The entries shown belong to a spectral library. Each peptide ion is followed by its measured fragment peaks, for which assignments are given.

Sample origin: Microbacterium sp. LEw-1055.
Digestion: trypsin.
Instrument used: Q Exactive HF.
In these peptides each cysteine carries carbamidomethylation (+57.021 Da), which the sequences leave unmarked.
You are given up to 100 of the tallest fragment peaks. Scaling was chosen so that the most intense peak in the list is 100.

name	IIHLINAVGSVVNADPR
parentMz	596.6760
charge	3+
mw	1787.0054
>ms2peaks
(171.149, 2.5)
(175.118, 15.0) (y1)
(255.143, 2.8) (y2-NH3)
(272.171, 100.0) (y2)
(364.235, 13.2) (b3)
(477.318, 4.9) (b4)
(572.274, 8.3) (y5)
(662.396, 2.7)
(671.347, 3.9) (y6)
(679.629, 2.8)
(704.441, 2.8) (b6)
(775.479, 9.4) (b7)
Confidence: near certain, 99%

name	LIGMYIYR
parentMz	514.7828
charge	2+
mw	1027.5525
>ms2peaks
(72.081, 13.0)
(84.045, 4.7)
(86.097, 100.0) (immonium L/I)
(120.081, 19.9)
(133.044, 2.8)
(136.076, 15.4) (immonium Y)
(158.094, 3.0) (y1-NH3)
(175.119, 16.5) (y1)
(199.181, 30.2) (a2)
(213.267, 8.9)
(227.175, 3.3) (b2)
(284.196, 4.3) (b3)
(352.133, 4.8) (internal GMY)
(451.266, 3.6) (y3)
(644.608, 2.8)
(802.383, 11.8) (y6)
Confidence: near certain, 98%

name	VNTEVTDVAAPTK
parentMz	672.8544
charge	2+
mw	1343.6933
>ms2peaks
(129.102, 31.9) (y1-H2O)
(147.113, 25.9) (y1)
(169.098, 25.3) (internal AP)
(186.124, 26.3) (a2)
(198.087, 14.9) (internal NT-H2O)
(213.329, 16.6)
(214.119, 83.3) (b2)
(216.098, 23.2) (internal NT)
(231.098, 24.7) (internal TE)
(248.161, 21.8) (y2)
(345.214, 100.0) (y3)
(416.252, 30.1) (y4)
(802.434, 27.9) (y8)
Confidence: near certain, 99%